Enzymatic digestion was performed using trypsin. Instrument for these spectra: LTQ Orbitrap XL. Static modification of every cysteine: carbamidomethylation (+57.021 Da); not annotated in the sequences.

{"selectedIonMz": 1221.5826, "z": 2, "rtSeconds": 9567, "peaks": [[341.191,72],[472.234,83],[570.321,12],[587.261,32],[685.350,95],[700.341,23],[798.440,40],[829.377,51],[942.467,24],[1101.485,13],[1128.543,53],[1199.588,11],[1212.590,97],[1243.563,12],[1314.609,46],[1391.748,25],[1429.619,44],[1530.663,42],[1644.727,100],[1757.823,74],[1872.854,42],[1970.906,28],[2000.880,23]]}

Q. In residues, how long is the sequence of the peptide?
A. A total of 22 residues.

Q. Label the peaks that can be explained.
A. y3 (341.191) | y4 (472.234) | b6 (570.321) | y5 (587.261) | b7 (685.350) | y6 (700.341) | b8 (798.440) | y7 (829.377) | y8 (942.467) | y9 (1128.543) | b12 (1199.588) | precursor-H2O++ (1212.590) | y10 (1243.563) | b13 (1314.609) | y12 (1429.619) | y13 (1530.663) | y14 (1644.727) | y15 (1757.823) | y16 (1872.854) | b18 (1970.906) | y18 (2000.880)

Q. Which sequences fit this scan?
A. LKEAGADINTGEDWIELDMHGK
Match probability: 98%
Also possible: nothing close

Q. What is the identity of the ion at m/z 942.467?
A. m/z 942.467 is y8: the last 8 residues (IELDMHGK), charge 1+.

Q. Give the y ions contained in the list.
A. y3, y4, y5, y6, y7, y8, y9, y10, y12, y13, y14, y15, y16 and y18.